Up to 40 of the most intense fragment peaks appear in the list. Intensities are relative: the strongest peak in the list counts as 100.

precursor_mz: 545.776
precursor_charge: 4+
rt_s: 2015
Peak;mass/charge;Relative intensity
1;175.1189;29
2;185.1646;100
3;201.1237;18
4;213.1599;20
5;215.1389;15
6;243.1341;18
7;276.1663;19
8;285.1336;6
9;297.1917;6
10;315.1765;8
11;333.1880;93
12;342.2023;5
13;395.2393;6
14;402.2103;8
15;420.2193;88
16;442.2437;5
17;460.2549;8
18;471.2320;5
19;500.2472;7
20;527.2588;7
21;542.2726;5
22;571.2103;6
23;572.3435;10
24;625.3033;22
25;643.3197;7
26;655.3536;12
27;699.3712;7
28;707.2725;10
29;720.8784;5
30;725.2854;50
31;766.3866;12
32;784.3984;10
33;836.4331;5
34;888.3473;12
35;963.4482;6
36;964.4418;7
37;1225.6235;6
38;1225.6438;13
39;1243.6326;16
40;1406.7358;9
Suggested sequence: VIELFHKEPAKYPGC[Trioxidation]SGTR [strong, 90%]
Modified residues: trioxidation on C15; Theoretical neutral mass: 2179.0732 Da; Explained intensity: 73%; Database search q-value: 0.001; From protein: 5-oxoprolinase (SMACR_03136, A0A8S8ZXX1); Location: 939-957; Organism: Sordaria macrospora; Order taken from the database: V1-I2, L4-K11, P13-G14
Explained peaks: 185.1646 [a2] | 333.1880 [y3] | 420.2193 [y4] | 725.2854 [y7] | 175.1189 [y1] | 213.1599 [b2] | 276.1663 [y2] | 243.1341 [internal IE] | 215.1389 [internal IE-CO] | 888.3473 [y8] | 707.2725 [y7-H2O] | 402.2103 [y4-H2O] | 315.1765 [y3-H2O] | 460.2549 [internal PAKY] | 527.2588 [internal ELFH] | 571.2103 [y5] | 285.1336 [internal FH] | 297.1917 [internal PAK] | 342.2023 [b3] | 542.2726 [internal FHKE]

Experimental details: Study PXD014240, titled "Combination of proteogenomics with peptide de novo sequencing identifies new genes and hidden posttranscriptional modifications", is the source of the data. Derived from Sordaria macrospora. The protease here was trypsin.